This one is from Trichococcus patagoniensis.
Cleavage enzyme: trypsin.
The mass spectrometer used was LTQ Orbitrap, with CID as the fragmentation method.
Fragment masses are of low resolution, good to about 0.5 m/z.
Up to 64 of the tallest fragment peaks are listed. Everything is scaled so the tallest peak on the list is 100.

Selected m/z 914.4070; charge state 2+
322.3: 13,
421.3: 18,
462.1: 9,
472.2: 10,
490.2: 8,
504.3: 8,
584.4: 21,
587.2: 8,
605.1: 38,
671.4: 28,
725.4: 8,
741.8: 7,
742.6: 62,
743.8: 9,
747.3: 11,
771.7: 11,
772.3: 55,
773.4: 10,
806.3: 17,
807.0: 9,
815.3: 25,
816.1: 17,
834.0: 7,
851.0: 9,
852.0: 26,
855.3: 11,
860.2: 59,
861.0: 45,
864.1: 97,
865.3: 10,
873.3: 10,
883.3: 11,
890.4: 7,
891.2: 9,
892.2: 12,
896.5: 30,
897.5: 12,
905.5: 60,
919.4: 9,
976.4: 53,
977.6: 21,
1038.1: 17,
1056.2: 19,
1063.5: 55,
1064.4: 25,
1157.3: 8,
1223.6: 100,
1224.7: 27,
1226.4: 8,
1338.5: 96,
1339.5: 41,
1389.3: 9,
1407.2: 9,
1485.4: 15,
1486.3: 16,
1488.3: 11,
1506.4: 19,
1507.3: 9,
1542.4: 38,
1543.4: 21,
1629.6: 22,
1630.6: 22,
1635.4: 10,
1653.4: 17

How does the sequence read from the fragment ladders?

Precursor m/z 914.4070, charge 2+, neutral mass 1826.799 Da.

y ladder as read from the C-terminus, with water plus a proton (19.018) as the base:
y2 322.3: +303.3 = possibly F + R, or M(+15.99) + R (order not shown)
y3 421.3: +99.0 = V
y4 584.4: +163.1 = Y
y5 671.4: +87.0 = S
y6 772.3: +100.9 = T
y7 919.4: +147.1 = F
y8 976.4: +57.0 = G
y9 1063.5: +87.1 = S
y10 1223.6: +160.1 = C(+57.02)
y11 1338.5: +114.9 = D
y12 1485.4: +146.9 = F
y13 1542.4: +57.0 = G
y14 1629.6: +87.2 = S
From the last y ion to the whole peptide (MH+): 198.2 = possibly P + T, or V + V (order not shown)

Take a proton (1.007) as the start and read the b series from the N-terminus:
b? 490.2: +489.2 = a stretch of undetermined residues
b? 605.1: +114.9 = D
b? 1056.2: +451.1 = a stretch of undetermined residues
b? 1157.3: +101.1 = T
b? 1506.4: +349.1 = possibly W + Y (order not shown)
b? 1653.4: +147.0 = F
MH+ - H2O - last b ion: 156.4 = R

Combined: [198.2 Da]SGFDC[Carbamidomethyl]SGFTSYVFR. These steps give only the mass of each gap.

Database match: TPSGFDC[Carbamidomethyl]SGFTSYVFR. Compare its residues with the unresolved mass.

- TP: calculated 198.100, observed 198.2
Peptide mass: 1826.793 Da (calculated).

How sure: very high, 99%
Fragment ions:
y2 322.3
y3 421.3
a5 462.1
b5-H2O 472.2
b5 490.2
y4 584.4
b6-H2O 587.2
b6 605.1
y5 671.4
b7-H2O 747.3
y13(2+) 771.7
y6 772.3
y6 isotope 773.4
y14(2+) 815.3
b8-H2O 834.0
y15(2+) 864.1
b9-H2O 891.2
prec-H2O(2+) 905.5
y7 919.4
y8 976.4
y8 isotope 977.6
b10 1056.2
y9 1063.5
y9 isotope 1064.4
b11 1157.3
y10 1223.6
y10 isotope 1224.7
b12-H2O 1226.4
y11 1338.5
y11 isotope 1339.5
y12 1485.4
y12 isotope 1486.3
b14 1506.4
b14 isotope 1507.3
y13 1542.4
y13 isotope 1543.4
y14 1629.6
y14 isotope 1630.6
b15 1653.4